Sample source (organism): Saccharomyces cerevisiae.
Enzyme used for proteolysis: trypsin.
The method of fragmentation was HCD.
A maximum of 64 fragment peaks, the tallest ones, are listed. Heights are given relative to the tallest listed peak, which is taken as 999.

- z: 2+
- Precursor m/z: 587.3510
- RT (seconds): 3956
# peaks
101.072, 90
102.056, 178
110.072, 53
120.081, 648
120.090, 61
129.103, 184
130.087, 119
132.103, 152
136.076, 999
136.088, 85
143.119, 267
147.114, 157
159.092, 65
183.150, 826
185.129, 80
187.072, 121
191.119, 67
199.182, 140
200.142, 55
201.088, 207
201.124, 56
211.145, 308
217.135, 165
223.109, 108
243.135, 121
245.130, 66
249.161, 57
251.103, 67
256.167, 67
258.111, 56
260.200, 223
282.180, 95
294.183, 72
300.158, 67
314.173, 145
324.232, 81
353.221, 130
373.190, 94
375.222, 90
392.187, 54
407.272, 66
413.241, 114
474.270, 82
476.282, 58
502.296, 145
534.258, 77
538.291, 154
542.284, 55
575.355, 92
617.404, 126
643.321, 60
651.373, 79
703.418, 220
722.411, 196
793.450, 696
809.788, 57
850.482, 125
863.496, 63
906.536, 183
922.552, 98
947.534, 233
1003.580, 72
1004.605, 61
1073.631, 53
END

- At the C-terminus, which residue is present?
  It is lysine (K).

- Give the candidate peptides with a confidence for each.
  - GIPIAAIYDLK [99%]

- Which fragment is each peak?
  * 147.114 = y1+
* 260.200 = y2+
* 375.222 = y3+
* 538.291 = y4+
* 651.373 = y5+
* 722.411 = y6+
* 793.450 = y7+
* 906.536 = y8+
* 1003.580 = y9+
* 502.296 = y9++
* 129.103 = y1-H2O+
* 130.087 = y1-NH3+
* 143.119 = a2+
* 256.167 = internal-IAA
* 282.180 = internal-PIA
* 324.232 = internal-IPI
* 353.221 = internal-PIAA
* 136.076 = Y immonium